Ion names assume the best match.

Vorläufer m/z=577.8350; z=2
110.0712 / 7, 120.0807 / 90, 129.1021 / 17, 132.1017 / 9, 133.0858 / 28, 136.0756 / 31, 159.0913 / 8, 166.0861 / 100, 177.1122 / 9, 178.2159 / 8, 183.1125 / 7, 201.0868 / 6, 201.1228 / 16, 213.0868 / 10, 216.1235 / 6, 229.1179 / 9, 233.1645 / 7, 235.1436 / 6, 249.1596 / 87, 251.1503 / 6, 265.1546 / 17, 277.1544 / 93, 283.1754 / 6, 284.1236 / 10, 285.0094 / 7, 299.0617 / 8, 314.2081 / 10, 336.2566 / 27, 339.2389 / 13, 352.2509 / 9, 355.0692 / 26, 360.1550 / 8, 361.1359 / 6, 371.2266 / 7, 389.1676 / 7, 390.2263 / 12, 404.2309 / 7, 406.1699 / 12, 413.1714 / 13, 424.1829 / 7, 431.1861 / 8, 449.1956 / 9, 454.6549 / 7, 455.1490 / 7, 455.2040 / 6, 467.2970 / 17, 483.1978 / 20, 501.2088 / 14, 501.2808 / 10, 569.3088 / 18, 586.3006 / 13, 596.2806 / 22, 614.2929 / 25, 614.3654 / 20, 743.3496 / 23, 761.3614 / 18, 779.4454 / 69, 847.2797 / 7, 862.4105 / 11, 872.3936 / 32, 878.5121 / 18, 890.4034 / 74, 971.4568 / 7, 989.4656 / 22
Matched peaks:
- F immonium, 120.0807
- Y immonium, 136.0756
- y(1), 166.0861
- a(2), 249.1596
- b(2), 277.1544
- internal PIK, 339.2389
- y(6) 2+, 390.2263
- internal KQF, 404.2309
- y(3)-NH3, 424.1829
- internal PIKQ, 467.2970
- y(4), 569.3088
- internal PIKQF, 614.3654
- y(6), 779.4454
- y(7), 878.5121
Possible peptides:
  IYVPIKQFF 95%
Share of listed intensity explained: 47%
Backbone bonds with an ion: 4 of 8
Protein: Piezo-type mechanosensitive ion channel component 2 (PIEZO2, Q9H5I5)
Protein positions: 2167-2175
Taxon: Homo sapiens
Order not shown by the fragments: I1-Y2, P4-I5, K6-F8

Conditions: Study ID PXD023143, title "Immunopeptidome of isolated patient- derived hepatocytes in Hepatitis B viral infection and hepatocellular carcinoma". Species sampled: Homo sapiens. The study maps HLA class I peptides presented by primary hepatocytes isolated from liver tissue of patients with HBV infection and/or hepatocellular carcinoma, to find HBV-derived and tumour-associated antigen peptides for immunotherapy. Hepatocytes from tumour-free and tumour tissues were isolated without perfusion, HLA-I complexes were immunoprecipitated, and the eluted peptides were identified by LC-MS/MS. The workflow contained no protease digestion step. Instrument: Orbitrap Fusion Lumos, HCD.